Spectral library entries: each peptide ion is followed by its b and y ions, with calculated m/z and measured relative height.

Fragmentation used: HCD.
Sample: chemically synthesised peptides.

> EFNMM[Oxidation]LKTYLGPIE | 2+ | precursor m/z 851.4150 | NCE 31
<peaks>
1) 148.06:30.0 [y1]
2) 261.14:22.0 [y2]
3) 277.12:20.0 [b2]
4) 358.20:100.0 [y3]
5) 391.16:41.0 [b3]
6) 415.22:79.0 [y4]
7) 522.20:7.0 [b4]
8) 528.30:19.0 [y5]
9) 669.24:14.0 [b5]
10) 691.37:7.0 [y6]
11) 782.32:15.0 [b6]
12) 920.51:35.0 [y8]
13) 1011.46:17.0 [b8]
14) 1033.59:22.0 [y9]
15) 1174.53:16.0 [b9]
16) 1180.63:18.0 [y10]
17) 1287.61:12.0 [b10]
18) 1344.63:29.0 [b11]
</peaks>

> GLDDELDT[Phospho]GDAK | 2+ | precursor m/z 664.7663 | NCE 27
<peaks>
1) 147.11:23.0 [y1]
2) 171.11:50.0 [b2]
3) 218.15:19.0 [y2]
4) 286.14:28.0 [b3]
5) 390.20:18.0 [y4]
6) 530.21:15.0 [b5]
7) 571.21:8.0 [y5]
8) 643.29:9.0 [b6]
9) 686.24:51.0 [y6]
10) 799.32:58.0 [y7]
11) 928.37:21.0 [y8]
12) 1043.39:40.0 [y9]
13) 1158.42:100.0 [y10]
</peaks>

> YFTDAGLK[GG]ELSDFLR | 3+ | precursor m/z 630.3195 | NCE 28
<peaks>
1) 175.12:6.0 [y1]
2) 288.20:4.0 [y2]
3) 311.14:30.0 [b2]
4) 375.71:2.0 [y6^2]
5) 412.19:4.0 [b3]
6) 435.27:9.0 [y3]
7) 527.21:2.0 [b4]
8) 550.30:14.0 [y4]
9) 561.30:19.0 [y8^2]
10) 570.27:2.0 [b9^2]
11) 598.25:1.0 [b5]
12) 617.84:7.0 [y9^2]
13) 637.33:54.0 [y5]
14) 646.35:15.0 [y10^2]
15) 681.87:22.0 [y11^2]
16) 739.39:18.0 [y12^2]
17) 750.41:26.0 [y6]
18) 768.36:5.0 [b7]
19) 789.91:100.0 [y13^2]
20) 863.44:26.0 [y14^2]
21) 879.46:38.0 [y7]
22) 1121.59:16.0 [y8]
23) 1139.54:3.0 [b9]
24) 1234.68:2.0 [y9]
25) 1291.70:3.0 [y10]
</peaks>

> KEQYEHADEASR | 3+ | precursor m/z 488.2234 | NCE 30
<peaks>
1) 175.12:24.0 [y1]
2) 333.19:14.0 [y3]
3) 393.18:38.0 [y7^2]
4) 408.19:55.0 [b6^2]
5) 443.71:13.0 [b7^2]
6) 462.23:48.0 [y4]
7) 501.22:23.0 [b8^2]
8) 539.23:12.0 [y9^2]
9) 577.26:73.0 [y5]
10) 603.26:22.0 [y10^2]
11) 648.29:100.0 [y6]
12) 667.78:81.0 [y11^2]
13) 678.31:26.0 [b5]
14) 785.35:27.0 [y7]
15) 914.40:9.0 [y8]
</peaks>

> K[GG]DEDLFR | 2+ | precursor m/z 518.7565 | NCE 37
<peaks>
1) 175.12:23.0 [y1]
2) 322.19:17.0 [y2]
3) 358.17:4.0 [b2]
4) 435.27:35.0 [y3]
5) 550.30:25.0 [y4]
6) 602.24:1.0 [b4]
7) 679.34:65.0 [y5]
8) 794.37:100.0 [y6]
</peaks>

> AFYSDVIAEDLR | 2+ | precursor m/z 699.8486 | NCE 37
<peaks>
1) 175.12:18.0 [y1]
2) 219.11:28.0 [b2]
3) 288.20:100.0 [y2]
4) 382.18:4.0 [b3]
5) 403.23:10.0 [y3]
6) 532.27:7.0 [y4]
7) 584.24:2.0 [b5]
8) 603.31:32.0 [y5]
9) 716.39:43.0 [y6]
10) 815.46:31.0 [y7]
11) 930.49:23.0 [y8]
12) 1017.52:42.0 [y9]
13) 1180.58:24.0 [y10]
</peaks>

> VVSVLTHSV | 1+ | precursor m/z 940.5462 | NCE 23
<peaks>
1) 342.18:76.0 [y3]
2) 385.24:6.0 [b4]
3) 443.22:60.0 [y4]
4) 498.33:10.0 [b5]
5) 556.31:33.0 [y5]
6) 599.38:16.0 [b6]
7) 655.38:11.0 [y6]
8) 736.44:90.0 [b7]
9) 742.41:28.0 [y7]
10) 823.47:100.0 [b8]
</peaks>

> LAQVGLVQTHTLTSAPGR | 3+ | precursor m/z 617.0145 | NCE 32
<peaks>
1) 175.12:4.0 [y1]
2) 185.13:26.0 [b2]
3) 232.14:2.0 [y2]
4) 313.19:55.0 [b3]
5) 329.19:23.0 [y3]
6) 351.20:2.0 [y7^2]
7) 400.23:9.0 [y4]
8) 412.26:6.0 [b4]
9) 469.28:3.0 [b5]
10) 470.25:11.0 [y9^2]
11) 487.26:15.0 [y5]
12) 520.78:9.0 [y10^2]
13) 584.81:18.0 [y11^2]
14) 588.31:29.0 [y6]
15) 634.34:33.0 [y12^2]
16) 690.88:13.0 [y13^2]
17) 701.39:21.0 [y7]
18) 719.39:100.0 [y14^2]
19) 760.93:5.0 [b15^2]
20) 768.93:55.0 [y15^2]
21) 802.44:29.0 [y8]
22) 832.96:8.0 [y16^2]
23) 868.48:9.0 [y17^2]
24) 939.50:23.0 [y9]
25) 1040.55:19.0 [y10]
26) 1168.61:13.0 [y11]
27) 1267.68:4.0 [y12]
28) 1437.78:1.0 [y14]
</peaks>

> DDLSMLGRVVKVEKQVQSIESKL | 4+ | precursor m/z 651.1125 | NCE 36
<peaks>
1) 132.10:26.3 [y1]
2) 231.06:99.0 [b2]
3) 260.20:27.3 [y2]
4) 295.18:1.0 [y5^2]
5) 344.15:35.4 [b3]
6) 347.23:42.4 [y3]
7) 402.73:1.0 [y7^2]
8) 431.18:21.2 [b4]
9) 444.72:7.1 [b8^2]
10) 476.27:16.2 [y4]
11) 494.25:2.0 [b9^2]
12) 505.96:3.0 [y13^3]
13) 516.29:1.0 [y9^2]
14) 524.29:1.0 [b14^3]
15) 538.99:1.0 [y14^3]
16) 562.22:3.0 [b5]
17) 566.98:2.0 [b15^3]
18) 580.34:8.1 [y10^2]
19) 589.36:11.1 [y5]
20) 600.00:3.0 [b16^3]
21) 624.04:2.0 [y16^3]
22) 643.05:24.2 [y17^3]
23) 644.86:4.0 [y11^2]
24) 657.37:3.0 [b12^2]
25) 671.70:3.0 [b18^3]
26) 676.39:23.2 [y6]
27) 680.74:28.3 [y18^3]
28) 694.39:13.1 [y12^2]
29) 709.39:3.0 [b19^3]
30) 724.42:31.3 [y19^3]
31) 752.41:4.0 [b20^3]
32) 753.43:100.0 [y20^3]
33) 758.44:11.1 [y13^2]
34) 781.42:3.0 [b21^3]
35) 785.93:4.0 [b14^2]
36) 791.13:31.3 [y21^3]
37) 804.45:11.1 [y7]
38) 807.97:4.0 [y14^2]
39) 824.12:3.0 [b22^3]
40) 829.47:5.1 [y22^3]
41) 849.96:3.0 [b15^2]
42) 857.51:3.0 [y15^2]
43) 888.42:2.0 [b8]
44) 899.50:5.1 [b16^2]
45) 903.51:7.1 [y8]
46) 963.53:2.0 [b17^2]
47) 987.49:4.0 [b9]
48) 1007.04:2.0 [b18^2]
49) 1031.57:4.0 [y9]
50) 1063.59:2.0 [b19^2]
51) 1086.56:4.0 [b10]
52) 1128.11:3.0 [b20^2]
</peaks>

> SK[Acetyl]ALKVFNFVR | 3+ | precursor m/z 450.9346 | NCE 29
<peaks>
1) 175.12:27.0 [y1]
2) 258.14:51.0 [b2]
3) 274.19:5.0 [y2]
4) 329.18:33.0 [b3]
5) 421.26:33.0 [y3]
6) 455.27:57.0 [y7^2]
7) 511.81:16.0 [y8^2]
8) 535.30:50.0 [y4]
9) 547.33:62.0 [y9^2]
10) 632.38:21.0 [y10^2]
11) 669.43:8.0 [b6]
12) 682.37:100.0 [y5]
13) 781.44:75.0 [y6]
14) 909.53:25.0 [y7]
</peaks>

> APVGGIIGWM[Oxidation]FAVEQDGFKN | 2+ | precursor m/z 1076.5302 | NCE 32
<peaks>
1) 169.10:60.0 [b2]
2) 261.16:34.0 [y2]
3) 268.17:22.0 [b3]
4) 325.19:19.0 [b4]
5) 382.21:46.0 [b5]
6) 408.22:9.0 [y3]
7) 465.25:33.0 [y4]
8) 495.29:100.0 [b6]
9) 580.27:70.0 [y5]
10) 608.38:42.0 [b7]
11) 665.40:13.0 [b8]
12) 708.33:24.0 [y6]
13) 837.37:51.0 [y7]
14) 851.48:12.0 [b9]
15) 936.44:25.0 [y8]
16) 998.51:12.0 [b10]
17) 1007.48:32.0 [y9]
18) 1154.55:31.0 [y10]
19) 1301.58:18.0 [y11]
20) 1315.69:11.0 [b13]
21) 1544.68:39.0 [y13]
22) 1657.77:14.0 [y14]
</peaks>

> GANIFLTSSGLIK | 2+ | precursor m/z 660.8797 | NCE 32
<peaks>
1) 129.07:15.0 [b2]
2) 147.11:8.0 [y1]
3) 243.11:79.0 [b3]
4) 260.20:9.0 [y2]
5) 356.19:20.0 [b4]
6) 373.28:4.0 [y3]
7) 430.30:8.0 [y4]
8) 503.26:9.0 [b5]
9) 517.33:11.0 [y5]
10) 604.37:19.0 [y6]
11) 616.35:3.0 [b6]
12) 705.41:49.0 [y7]
13) 717.39:1.0 [b7]
14) 818.50:61.0 [y8]
15) 965.57:100.0 [y9]
16) 1078.65:10.0 [y10]
17) 1192.69:1.0 [y11]
</peaks>

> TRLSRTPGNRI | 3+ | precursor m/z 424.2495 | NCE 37
<peaks>
1) 132.10:6.1 [y1]
2) 258.16:23.2 [b2]
3) 278.66:29.3 [y5^2]
4) 288.20:3.7 [y2]
5) 307.69:48.8 [b5^2]
6) 358.21:12.2 [b6^2]
7) 371.24:11.0 [b3]
8) 402.25:6.1 [y3]
9) 407.24:1.2 [y7^2]
10) 435.25:17.1 [b8^2]
11) 450.75:98.8 [y8^2]
12) 458.27:24.4 [b4]
13) 459.27:56.1 [y4]
14) 492.27:34.2 [b9^2]
15) 507.30:43.9 [y9^2]
16) 556.32:100.0 [y5]
17) 657.37:15.9 [y6]
</peaks>

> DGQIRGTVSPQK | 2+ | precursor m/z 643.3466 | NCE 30
<peaks>
1) 147.11:26.0 [y1]
2) 275.17:5.0 [y2]
3) 301.11:7.0 [b3]
4) 372.22:64.0 [y3]
5) 457.74:7.0 [b9^2]
6) 459.26:22.0 [y4]
7) 506.26:6.0 [b10^2]
8) 557.32:2.0 [y10^2]
9) 558.32:3.0 [y5]
10) 570.30:7.0 [b5]
11) 585.83:92.0 [y11^2]
12) 716.39:6.0 [y7]
13) 728.37:5.0 [b7]
14) 827.44:34.0 [b8]
15) 872.49:4.0 [y8]
16) 914.47:100.0 [b9]
17) 985.58:3.0 [y9]
18) 1139.58:35.0 [b11]
</peaks>